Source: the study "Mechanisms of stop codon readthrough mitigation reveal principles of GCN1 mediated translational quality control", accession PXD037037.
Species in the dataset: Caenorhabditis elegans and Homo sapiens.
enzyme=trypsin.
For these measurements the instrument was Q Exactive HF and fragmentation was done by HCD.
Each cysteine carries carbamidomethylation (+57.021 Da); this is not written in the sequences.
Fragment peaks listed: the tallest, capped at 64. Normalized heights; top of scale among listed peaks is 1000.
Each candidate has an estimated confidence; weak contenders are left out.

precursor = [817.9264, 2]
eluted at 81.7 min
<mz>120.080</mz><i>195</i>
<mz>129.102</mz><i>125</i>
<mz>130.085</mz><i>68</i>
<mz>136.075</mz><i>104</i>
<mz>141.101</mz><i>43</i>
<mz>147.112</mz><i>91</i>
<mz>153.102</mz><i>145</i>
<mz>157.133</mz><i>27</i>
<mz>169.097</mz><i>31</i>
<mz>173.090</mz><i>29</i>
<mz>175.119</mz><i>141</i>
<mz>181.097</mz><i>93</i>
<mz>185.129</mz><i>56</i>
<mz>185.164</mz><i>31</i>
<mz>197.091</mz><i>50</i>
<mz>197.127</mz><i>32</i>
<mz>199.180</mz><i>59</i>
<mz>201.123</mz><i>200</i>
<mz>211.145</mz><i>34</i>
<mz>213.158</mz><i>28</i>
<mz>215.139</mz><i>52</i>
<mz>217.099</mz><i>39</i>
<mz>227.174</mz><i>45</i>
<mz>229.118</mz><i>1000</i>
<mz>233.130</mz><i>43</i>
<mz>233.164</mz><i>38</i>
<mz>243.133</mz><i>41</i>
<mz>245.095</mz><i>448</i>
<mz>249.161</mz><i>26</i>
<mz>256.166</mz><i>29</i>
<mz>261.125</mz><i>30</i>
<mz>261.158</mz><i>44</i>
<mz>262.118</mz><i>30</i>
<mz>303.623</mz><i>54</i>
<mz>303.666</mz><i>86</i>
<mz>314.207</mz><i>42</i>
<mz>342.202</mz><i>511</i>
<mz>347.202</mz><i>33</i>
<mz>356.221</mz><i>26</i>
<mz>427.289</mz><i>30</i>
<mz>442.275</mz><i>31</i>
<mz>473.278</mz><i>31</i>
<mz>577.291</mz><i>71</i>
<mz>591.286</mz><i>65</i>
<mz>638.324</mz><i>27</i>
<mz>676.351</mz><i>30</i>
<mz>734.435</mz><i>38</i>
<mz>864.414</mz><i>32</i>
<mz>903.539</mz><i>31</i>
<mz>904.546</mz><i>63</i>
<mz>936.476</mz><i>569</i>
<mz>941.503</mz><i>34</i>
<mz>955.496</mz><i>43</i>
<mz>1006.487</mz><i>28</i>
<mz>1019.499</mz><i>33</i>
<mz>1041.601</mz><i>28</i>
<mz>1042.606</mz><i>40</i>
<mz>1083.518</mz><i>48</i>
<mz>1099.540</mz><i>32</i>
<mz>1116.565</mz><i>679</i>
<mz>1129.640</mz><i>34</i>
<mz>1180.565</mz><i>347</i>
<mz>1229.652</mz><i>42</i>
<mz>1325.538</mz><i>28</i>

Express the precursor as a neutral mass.
In daltons, 1633.838, from (m/z − 1.00728) × 2.

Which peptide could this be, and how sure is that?
VEILPM[Oxidation]PYVTEATR
Match confidence: firm

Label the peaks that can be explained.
{"175.119": "y1", "347.202": "y3", "577.291": "y5", "936.476": "y8", "1083.518": "y9", "1180.565": "y10", "229.118": "b2", "342.202": "b3", "1116.565": "y10-CH4SO", "1229.652": "y11-CH4SO", "638.324": "y11-H2O++", "201.123": "a2", "314.207": "a3", "173.090": "int(AT)", "199.180": "int(IL-CO)", "211.145": "int(LP)", "215.139": "int(EI-CO)", "217.099": "int(PM[Oxidation]-CO)", "227.174": "int(IL)", "233.130": "int(PY-CO)", "243.133": "int(EI)", "245.095": "int(PM[Oxidation])", "261.125": "int(PY)", "136.075": "imm(Y)"}